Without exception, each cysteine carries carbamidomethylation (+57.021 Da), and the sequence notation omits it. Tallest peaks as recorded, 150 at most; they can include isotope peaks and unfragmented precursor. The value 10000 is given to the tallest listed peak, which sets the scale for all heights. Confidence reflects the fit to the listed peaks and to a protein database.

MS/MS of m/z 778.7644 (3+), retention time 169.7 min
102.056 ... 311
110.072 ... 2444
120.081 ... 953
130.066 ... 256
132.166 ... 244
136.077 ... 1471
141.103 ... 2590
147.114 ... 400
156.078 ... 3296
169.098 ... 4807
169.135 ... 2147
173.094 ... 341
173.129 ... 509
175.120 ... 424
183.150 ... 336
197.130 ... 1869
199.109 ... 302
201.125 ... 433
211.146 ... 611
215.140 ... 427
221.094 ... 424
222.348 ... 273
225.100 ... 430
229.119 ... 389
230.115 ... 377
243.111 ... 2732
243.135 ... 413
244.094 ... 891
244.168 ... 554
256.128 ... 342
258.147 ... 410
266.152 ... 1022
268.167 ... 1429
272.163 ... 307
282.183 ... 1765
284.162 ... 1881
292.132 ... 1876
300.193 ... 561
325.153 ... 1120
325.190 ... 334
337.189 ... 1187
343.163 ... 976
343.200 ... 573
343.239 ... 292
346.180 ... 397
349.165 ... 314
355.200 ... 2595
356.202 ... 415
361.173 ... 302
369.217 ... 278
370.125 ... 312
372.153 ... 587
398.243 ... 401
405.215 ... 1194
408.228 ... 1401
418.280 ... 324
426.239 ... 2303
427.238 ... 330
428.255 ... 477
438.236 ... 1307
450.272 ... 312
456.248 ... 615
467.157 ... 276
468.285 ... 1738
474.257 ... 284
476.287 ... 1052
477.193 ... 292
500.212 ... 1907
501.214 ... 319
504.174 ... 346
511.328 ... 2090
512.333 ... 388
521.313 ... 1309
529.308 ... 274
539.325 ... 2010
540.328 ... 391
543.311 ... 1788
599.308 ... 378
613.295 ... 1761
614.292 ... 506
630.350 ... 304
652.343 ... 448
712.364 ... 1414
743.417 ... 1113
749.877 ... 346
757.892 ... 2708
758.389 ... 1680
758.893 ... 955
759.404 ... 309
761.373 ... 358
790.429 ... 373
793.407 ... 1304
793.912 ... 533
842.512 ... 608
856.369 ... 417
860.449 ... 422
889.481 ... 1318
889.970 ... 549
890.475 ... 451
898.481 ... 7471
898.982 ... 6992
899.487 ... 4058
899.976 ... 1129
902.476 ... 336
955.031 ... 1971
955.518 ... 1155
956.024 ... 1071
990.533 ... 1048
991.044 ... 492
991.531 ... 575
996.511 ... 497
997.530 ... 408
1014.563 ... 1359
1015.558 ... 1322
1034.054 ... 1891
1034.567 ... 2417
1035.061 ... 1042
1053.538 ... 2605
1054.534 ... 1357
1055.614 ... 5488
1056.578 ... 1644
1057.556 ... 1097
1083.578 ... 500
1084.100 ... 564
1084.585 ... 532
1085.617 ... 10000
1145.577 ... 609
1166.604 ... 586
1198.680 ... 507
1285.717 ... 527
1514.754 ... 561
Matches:
  APVSALPLAPNHLGGGAVVLGAESH	firm
PTMs: none | Matched intensity: 61% | From protein: Syntaxin-5 (STX5, Q13190)
Interpreted peaks:
y1: 156.078
y2: 243.111
y3: 372.153
y5: 500.212
y6: 613.295
y7: 712.364
y11: 996.511
y12: 1053.538
y13: 1166.604
y14^2+: 652.343
y16: 1514.754
y16^2+: 757.892
y17^2+: 793.407
y19^2+: 898.481
y20^2+: 955.031
y21^2+: 990.533
y22^2+: 1034.054
y23^2+: 1083.578
b2: 169.098
b3: 268.167
b4: 355.200
b5: 426.239
b6: 539.325
y2-H2O: 225.100
y19-H2O^2+: 889.481
y19-NH3^2+: 889.970
b4-H2O: 337.189
b5-H2O: 408.228
b6-H2O: 521.313
b11-NH3: 1014.563
a2: 141.103
a5: 398.243
a6: 511.328
PV-CO internal: 169.135
LP-CO internal: 183.150
PV internal: 197.130
LP internal: 211.146
VSA internal: 258.147
PVS-H2O internal: 266.152
SAL internal: 272.163
ALP internal: 282.183
PVS internal: 284.162
PNH internal: 349.165
SALP internal: 369.217
PVSAL internal: 468.285
immonium E: 102.056
immonium H: 110.072
b4 M+1: 356.202
b5 M+1: 427.238
y5 M+1: 501.214
a6 M+1: 512.333
b6 M+1: 540.328
y16^2+ M+1: 758.389
y16^2+ M+2: 758.893
y17^2+ M+1: 793.912
y19-NH3^2+ M+1: 890.475
y19^2+ M+1: 898.982
y19^2+ M+2: 899.487
b11-NH3 M+1: 1015.558
y12 M+1: 1054.534

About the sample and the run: Derived from Homo sapiens. The sample: method: Q Exactive, LC-MS/MS. MS/MS fragmentation: HCD.